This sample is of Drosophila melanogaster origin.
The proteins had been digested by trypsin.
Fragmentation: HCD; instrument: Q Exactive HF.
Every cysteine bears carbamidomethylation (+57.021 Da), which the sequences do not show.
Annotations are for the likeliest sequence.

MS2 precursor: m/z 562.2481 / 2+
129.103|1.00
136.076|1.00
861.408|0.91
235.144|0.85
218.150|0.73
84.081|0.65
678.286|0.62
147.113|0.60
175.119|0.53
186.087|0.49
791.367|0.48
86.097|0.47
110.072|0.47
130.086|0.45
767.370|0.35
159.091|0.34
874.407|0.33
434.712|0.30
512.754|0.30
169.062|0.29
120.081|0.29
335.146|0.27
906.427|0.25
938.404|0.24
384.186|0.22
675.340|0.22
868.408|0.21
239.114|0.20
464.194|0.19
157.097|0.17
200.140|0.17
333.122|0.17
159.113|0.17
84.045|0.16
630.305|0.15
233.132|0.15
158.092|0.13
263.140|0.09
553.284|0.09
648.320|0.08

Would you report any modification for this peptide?
Yes, the following: oxidation on M3.

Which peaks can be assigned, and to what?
[(175.119, "y_1"), (335.146, "y_2"), (464.194, "y_3"), (678.286, "y_5"), (791.367, "y_6"), (938.404, "y_7"), (186.087, "b_2"), (333.122, "b_3"), (874.407, "y_7-CH4SO"), (169.062, "b_2-NH3"), (158.092, "a_2"), (84.045, "Imm-E-H2O"), (86.097, "Imm-L/I")]

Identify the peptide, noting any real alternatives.
1. GQM[Oxidation]LDVECR (0.99)

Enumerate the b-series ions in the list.
b2 and b3.

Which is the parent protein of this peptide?
Sodium/potassium-transporting ATPase subunit beta-1 (nrv1, Q24046), residues 275 to 283.

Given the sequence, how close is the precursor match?
Theoretical m/z 562.2472; mass error +1.7 ppm.